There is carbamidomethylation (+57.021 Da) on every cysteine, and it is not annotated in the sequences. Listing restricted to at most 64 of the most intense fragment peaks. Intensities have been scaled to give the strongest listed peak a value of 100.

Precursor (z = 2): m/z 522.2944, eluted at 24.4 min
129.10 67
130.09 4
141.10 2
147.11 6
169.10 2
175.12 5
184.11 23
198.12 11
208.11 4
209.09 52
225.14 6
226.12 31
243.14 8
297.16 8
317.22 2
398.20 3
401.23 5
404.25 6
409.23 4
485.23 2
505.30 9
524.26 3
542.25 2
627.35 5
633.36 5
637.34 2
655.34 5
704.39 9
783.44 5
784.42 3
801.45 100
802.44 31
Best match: NKPAQTSGLK
Confidence: 99%
Mods: none
Precursor mass error: -2.7 ppm
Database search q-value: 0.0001
Source protein: Vitamin K-dependent gamma-carboxylase (Ggcx, A0A8I6AAB6)
Protein's organism: Rattus norvegicus
Observed mass: 1042.574 Da
Order taken from the database: N1-K2, G8-L9
Fragment assignments:
129.10 67 y1-H2O
130.09 4 y1-NH3
141.10 2 int. PA-CO
147.11 6 y1
169.10 2 int. PA
175.12 5 unassigned
184.11 23 unassigned
198.12 11 unassigned
208.11 4 unassigned
209.09 52 unassigned
225.14 6 b2-H2O
226.12 31 b2-NH3
243.14 8 b2
297.16 8 int. PAQ
317.22 2 y3
398.20 3 int. PAQT
401.23 5 y8++
404.25 6 y4
409.23 4 unassigned
485.23 2 int. PAQTS
505.30 9 y5
524.26 3 unassigned
542.25 2 unassigned
627.35 5 unassigned
633.36 5 y6
637.34 2 unassigned
655.34 5 unassigned
704.39 9 y7
783.44 5 y8-H2O
784.42 3 y8-NH3
801.45 100 y8
802.44 31 unassigned

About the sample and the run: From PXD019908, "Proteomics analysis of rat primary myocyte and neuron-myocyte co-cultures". The analysed material came from Rattus norvegicus. The sample was digested using trypsin. Data acquired on Q Exactive.